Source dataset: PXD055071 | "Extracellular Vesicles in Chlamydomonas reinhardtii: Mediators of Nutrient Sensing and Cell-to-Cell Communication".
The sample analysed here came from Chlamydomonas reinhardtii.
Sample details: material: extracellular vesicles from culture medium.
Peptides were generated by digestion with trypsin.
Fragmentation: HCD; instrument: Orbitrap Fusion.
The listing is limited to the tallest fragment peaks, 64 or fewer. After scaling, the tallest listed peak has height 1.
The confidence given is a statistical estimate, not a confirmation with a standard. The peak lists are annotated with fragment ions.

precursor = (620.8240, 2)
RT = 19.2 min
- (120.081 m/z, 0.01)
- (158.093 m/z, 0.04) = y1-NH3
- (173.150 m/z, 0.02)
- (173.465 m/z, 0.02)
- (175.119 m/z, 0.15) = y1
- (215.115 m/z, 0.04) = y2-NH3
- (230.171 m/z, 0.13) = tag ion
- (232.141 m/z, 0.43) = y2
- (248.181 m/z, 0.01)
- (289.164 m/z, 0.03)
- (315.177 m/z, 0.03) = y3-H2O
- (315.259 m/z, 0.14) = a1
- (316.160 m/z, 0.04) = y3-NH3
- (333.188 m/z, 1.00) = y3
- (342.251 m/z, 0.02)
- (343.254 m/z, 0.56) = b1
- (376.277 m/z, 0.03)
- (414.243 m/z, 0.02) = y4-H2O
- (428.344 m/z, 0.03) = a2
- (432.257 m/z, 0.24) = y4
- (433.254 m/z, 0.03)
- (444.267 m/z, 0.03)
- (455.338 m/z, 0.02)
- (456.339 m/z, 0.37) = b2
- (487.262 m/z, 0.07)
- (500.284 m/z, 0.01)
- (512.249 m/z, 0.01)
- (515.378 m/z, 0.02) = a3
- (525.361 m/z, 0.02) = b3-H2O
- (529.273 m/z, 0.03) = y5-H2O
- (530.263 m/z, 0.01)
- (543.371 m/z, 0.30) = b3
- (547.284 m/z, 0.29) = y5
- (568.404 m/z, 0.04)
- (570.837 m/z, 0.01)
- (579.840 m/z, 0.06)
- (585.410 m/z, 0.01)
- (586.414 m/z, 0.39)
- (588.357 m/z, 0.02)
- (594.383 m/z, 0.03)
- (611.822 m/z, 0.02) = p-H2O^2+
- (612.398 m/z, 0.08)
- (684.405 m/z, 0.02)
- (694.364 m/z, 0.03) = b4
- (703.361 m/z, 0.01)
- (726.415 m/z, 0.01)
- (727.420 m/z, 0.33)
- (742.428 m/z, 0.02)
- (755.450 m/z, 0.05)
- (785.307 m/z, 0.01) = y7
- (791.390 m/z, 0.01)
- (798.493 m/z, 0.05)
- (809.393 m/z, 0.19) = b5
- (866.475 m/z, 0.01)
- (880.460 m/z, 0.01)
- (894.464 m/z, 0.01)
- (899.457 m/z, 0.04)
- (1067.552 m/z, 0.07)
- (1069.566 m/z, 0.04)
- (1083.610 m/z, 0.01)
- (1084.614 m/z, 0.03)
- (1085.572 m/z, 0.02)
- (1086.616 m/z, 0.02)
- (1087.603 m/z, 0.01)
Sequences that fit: {"(+229.16)-ILSC(+47.98)DVTGR": "probable, 90%"}
Molecular formula: C47[13C]4H90N13[15N]O19S
Precursor error: +0.2 ppm
Intensity explained: 70%
Bond coverage: 8 of 8
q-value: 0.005
Protein: Ion transport domain-containing protein (CHLRE_10g434600v5, A0A2K3DA34)